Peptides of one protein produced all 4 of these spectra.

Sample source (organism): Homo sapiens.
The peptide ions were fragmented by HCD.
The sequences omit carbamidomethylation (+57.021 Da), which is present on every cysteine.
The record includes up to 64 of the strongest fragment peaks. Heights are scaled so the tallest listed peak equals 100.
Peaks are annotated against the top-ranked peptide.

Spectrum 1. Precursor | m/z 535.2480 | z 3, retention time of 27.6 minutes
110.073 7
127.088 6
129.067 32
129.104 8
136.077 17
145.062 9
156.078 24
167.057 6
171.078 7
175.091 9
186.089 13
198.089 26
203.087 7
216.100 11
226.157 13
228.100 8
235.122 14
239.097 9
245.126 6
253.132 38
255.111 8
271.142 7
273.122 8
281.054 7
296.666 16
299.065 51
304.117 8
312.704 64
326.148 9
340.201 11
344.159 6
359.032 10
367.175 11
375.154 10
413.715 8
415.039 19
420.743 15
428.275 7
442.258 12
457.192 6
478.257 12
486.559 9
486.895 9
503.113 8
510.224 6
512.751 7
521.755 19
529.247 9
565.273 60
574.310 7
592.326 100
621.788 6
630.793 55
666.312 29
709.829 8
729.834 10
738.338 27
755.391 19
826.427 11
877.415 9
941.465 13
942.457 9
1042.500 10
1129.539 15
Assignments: 156.078 [y1], 253.132 [y2], 367.175 [y3], 592.326 [y5], 296.666 [y5^2+], 755.391 [y6], 826.427 [y7], 413.715 [y7^2+], 941.465 [y8], 1042.500 [y9], 521.755 [y9^2+], 1129.539 [y10], 565.273 [y10^2+], 630.793 [y11^2+], 666.312 [y12^2+], 709.829 [y13^2+], 738.338 [y14^2+], 129.067 [b2], 186.089 [b3], 273.122 [b4], 344.159 [b5], 235.122 [y2-H2O], 512.751 [y9-H2O^2+], 621.788 [y11-H2O^2+], 255.111 [b4-H2O], 326.148 [b5-H2O], 457.192 [b6-H2O], 245.126 [a4], 529.247 [prec-H2O^3+], 145.062 [int GS], 175.091 [int AM-CO], 198.089 [int AGS-H2O], 203.087 [int AM], 216.100 [int AGS], 226.157 [int PK], 304.117 [int STD], 340.201 [int PKN], 375.154 [int STDA], 110.073 [immonium H], 136.077 [immonium Y]
Proposed sequence: GAGSAMSTDAYPKNPH - 99%

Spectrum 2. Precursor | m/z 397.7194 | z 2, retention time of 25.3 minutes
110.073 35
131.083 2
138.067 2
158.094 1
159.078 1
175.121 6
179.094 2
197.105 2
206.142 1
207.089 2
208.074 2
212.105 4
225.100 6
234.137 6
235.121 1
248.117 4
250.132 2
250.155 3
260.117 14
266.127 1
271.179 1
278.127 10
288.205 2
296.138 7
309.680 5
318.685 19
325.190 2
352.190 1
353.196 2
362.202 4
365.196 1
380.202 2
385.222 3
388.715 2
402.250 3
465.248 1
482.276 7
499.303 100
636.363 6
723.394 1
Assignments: 175.121 [y1], 288.205 [y2], 402.250 [y3], 499.303 [y4], 250.155 [y4^2+], 636.363 [y5], 318.685 [y5^2+], 723.394 [y6], 362.202 [y6^2+], 159.078 [b2], 296.138 [b3], 158.094 [y1-NH3], 271.179 [y2-NH3], 385.222 [y3-NH3], 482.276 [y4-NH3], 353.196 [y6-H2O^2+], 278.127 [b3-H2O], 131.083 [a2], 388.715 [prec-H2O^2+], 197.105 [int SH-CO], 207.089 [int SH-H2O], 212.105 [int PN], 225.100 [int SH], 235.121 [int HP], 325.190 [int PNL], 110.073 [immonium H]
Proposed sequence: ASHPNLR - 99%

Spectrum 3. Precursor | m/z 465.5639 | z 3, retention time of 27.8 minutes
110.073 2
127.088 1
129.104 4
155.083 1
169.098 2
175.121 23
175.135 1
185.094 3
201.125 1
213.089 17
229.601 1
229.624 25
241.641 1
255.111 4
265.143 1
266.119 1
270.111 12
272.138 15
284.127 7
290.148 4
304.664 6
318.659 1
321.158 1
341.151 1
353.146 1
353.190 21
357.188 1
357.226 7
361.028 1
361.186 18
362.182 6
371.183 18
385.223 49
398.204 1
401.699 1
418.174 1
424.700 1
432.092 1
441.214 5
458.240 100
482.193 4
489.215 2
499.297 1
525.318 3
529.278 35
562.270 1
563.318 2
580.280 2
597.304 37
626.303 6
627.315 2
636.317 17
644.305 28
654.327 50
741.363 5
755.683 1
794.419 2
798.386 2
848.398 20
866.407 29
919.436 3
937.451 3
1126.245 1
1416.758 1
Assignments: 175.121 [y1], 290.148 [y2], 361.186 [y3], 458.240 [y4], 229.624 [y4^2+], 529.278 [y5], 265.143 [y5^2+], 644.305 [y6], 741.363 [y7], 371.183 [y7^2+], 798.386 [y8], 272.138 [b2], 385.223 [b3], 241.641 [b4^2+], 597.304 [b5], 654.327 [b6], 866.407 [b8], 937.451 [b9], 441.214 [y4-NH3], 362.182 [y7-H2O^2+], 255.111 [b2-NH3], 580.280 [b5-NH3], 636.317 [b6-H2O], 318.659 [b6-H2O^2+], 848.398 [b8-H2O], 424.700 [b8-H2O^2+], 919.436 [b9-H2O], 357.226 [a3], 127.088 [int GP-CO], 155.083 [int GP], 169.098 [int AP], 185.094 [int PD-CO], 213.089 [int PD], 270.111 [int PDG], 284.127 [int PDA], 341.151 [int GPDA], 482.193 [int PDGPD]
Proposed sequence: RDLPDGPDAPADR - 99%

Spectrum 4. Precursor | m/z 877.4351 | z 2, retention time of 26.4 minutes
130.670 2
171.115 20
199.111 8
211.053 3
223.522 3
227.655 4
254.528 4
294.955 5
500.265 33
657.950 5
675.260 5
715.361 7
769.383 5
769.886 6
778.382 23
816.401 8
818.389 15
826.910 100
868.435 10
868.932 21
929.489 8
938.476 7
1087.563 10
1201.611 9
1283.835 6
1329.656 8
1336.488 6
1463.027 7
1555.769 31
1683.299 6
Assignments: 500.265 [y4], 715.361 [y6], 816.401 [y7], 929.489 [y8], 1087.563 [y10], 1201.611 [y11], 1329.656 [y12], 1555.769 [y14], 778.382 [y14^2+], 826.910 [y15^2+], 199.111 [b2], 938.476 [b9], 769.383 [y14-H2O^2+], 769.886 [y14-NH3^2+], 818.389 [y15-NH3^2+], 171.115 [a2], 868.435 [prec-H2O^2+], 868.932 [prec-NH3^2+]
Proposed sequence: TPPEQNGTLTSQPNNR - 99%

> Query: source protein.
Synaptosomal-associated protein 29 (SNAP29, O95721).

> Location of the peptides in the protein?
RDLPDGPDAPADR (29-41), TPPEQNGTLTSQPNNR (130-145), ASHPNLR (162-168), GAGSAMSTDAYPKNPH (179-194).

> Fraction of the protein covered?
52 of 258 residues; coverage 20%.